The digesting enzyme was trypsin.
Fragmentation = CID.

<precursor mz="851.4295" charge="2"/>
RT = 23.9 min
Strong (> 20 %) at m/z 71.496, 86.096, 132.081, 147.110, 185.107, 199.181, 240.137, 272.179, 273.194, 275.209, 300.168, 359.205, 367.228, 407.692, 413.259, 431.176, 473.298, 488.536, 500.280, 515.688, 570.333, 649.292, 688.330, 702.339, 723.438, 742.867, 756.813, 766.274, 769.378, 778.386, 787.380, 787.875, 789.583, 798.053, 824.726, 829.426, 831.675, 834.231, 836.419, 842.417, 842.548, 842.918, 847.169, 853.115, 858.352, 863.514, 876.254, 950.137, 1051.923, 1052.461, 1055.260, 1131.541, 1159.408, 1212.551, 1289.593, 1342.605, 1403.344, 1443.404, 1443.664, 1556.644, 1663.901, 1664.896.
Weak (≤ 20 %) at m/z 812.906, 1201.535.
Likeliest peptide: none found
Neutral mass: 1700.844 Da